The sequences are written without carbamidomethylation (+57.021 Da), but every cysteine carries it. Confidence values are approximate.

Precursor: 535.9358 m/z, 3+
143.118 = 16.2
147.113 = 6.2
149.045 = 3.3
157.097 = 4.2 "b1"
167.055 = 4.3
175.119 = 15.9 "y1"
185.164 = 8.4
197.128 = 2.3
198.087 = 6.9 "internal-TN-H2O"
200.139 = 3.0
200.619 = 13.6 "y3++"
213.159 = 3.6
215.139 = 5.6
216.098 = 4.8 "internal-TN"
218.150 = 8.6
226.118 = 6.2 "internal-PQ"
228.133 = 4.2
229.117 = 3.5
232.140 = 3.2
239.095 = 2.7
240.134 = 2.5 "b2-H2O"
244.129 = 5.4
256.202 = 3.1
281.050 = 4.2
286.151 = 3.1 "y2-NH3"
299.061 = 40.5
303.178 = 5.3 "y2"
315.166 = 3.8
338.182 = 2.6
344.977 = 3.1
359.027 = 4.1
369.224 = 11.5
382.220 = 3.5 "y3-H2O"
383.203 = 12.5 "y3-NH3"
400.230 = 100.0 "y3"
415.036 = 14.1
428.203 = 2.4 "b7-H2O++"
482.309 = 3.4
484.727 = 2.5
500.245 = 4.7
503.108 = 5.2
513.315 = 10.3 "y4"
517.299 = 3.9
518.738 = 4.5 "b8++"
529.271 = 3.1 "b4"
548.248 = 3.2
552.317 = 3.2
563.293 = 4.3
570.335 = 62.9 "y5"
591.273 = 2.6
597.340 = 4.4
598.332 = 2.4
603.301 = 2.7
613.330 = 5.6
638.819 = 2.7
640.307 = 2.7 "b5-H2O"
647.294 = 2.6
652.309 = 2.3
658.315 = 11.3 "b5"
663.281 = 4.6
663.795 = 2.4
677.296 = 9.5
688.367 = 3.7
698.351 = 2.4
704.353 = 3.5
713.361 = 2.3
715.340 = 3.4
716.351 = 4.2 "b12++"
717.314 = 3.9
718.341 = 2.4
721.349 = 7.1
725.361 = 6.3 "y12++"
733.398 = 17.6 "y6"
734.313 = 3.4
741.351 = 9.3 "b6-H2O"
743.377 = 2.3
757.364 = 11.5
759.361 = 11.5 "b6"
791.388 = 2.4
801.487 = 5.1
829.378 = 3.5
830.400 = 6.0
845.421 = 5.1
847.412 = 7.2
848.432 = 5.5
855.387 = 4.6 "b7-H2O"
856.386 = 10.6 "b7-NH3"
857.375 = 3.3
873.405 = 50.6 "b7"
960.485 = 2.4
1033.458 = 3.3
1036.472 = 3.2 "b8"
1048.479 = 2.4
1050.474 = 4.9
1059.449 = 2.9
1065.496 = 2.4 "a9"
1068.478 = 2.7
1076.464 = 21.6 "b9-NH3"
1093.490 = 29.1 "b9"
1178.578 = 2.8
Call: [+43.0058]-LTRDETNYGIPQR - almost certain
Modified residues: carbamylation on the N-terminus
Formula: C67H108N22O24
Calculated monoisotopic mass: 1604.7907 Da
Precursor error: -3.2 ppm
Bonds covered: 10 of 12
Measured neutral mass: 1604.786 Da
Order not fixed by the main ion series: T2-D4

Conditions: Source organism: Homo sapiens. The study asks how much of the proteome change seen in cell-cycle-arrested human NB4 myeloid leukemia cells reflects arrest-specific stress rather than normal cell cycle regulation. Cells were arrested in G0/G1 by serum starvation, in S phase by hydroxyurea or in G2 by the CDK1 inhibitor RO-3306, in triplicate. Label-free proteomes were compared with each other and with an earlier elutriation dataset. Sample conditions: strain: NB4; material: cells; medium: RPMI-1640; method: label-free nanoLC-MS/MS, Q Exactive, Top10 HCD. Cleaved with trypsin. Fragment ions were generated by HCD.